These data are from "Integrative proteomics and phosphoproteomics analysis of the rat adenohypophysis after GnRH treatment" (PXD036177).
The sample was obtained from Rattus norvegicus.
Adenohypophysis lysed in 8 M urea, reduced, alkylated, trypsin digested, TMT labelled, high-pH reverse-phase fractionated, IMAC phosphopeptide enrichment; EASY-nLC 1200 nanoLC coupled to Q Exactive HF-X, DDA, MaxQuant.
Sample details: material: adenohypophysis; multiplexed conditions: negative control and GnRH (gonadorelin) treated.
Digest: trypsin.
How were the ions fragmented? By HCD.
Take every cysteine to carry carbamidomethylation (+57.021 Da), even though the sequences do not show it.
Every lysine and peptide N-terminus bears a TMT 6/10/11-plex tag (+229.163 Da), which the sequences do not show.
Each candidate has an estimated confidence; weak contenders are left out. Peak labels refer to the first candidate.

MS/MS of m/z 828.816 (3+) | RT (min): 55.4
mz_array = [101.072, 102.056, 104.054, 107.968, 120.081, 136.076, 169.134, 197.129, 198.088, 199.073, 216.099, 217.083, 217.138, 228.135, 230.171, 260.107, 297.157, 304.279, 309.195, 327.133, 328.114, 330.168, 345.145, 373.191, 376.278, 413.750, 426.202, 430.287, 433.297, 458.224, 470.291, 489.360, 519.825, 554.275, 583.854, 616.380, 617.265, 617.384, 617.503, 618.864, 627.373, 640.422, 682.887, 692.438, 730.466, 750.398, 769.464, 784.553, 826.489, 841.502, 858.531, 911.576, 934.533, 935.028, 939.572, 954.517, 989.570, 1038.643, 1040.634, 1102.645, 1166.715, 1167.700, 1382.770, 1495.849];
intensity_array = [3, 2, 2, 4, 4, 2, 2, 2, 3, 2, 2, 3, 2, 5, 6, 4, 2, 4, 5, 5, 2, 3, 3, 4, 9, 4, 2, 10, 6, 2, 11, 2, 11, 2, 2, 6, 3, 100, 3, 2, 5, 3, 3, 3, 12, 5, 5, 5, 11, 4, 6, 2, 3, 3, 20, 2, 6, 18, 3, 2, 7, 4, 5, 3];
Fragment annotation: 101.072 (imm. Q), 102.056 (imm. E), 104.054 (imm. M), 198.088 (internal QS-18), 199.073 (internal SE-18), 216.099 (internal QS), 217.083 (internal SE), 228.135 (internal VQ), 230.171 (intact tag), 260.107 (internal MQ), 309.195 (y4^2+), 330.168 (internal SEL), 373.191 (internal LMQ), 376.278 (y1), 430.287 (b2), 433.297 (y2), 458.224 (internal QSEL), 617.384 (y4), 640.422 (b4), 730.466 (y5), 769.464 (b5), 826.489 (b6), 841.502 (y6-17), 858.531 (y6), 911.576 (a7), 939.572 (b7), 989.570 (y7), 1038.643 (b8), 1102.645 (y8), 1166.715 (b9), 1382.770 (b11), 1495.849 (b12)
Potential peptides:
1. SIPLEGLVQSELMQLPSGK (99%)
PTMs: only the fixed ones; Chemical formula: C105[13C]8H192N24[15N]2O33S; Share of listed intensity explained: 70%; Bonds covered: 14 of 18; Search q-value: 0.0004; Measured neutral mass: 2483.426 Da; Order not fixed by the main ion series: S1-I2, P3-L4, S10-E11, P16-S17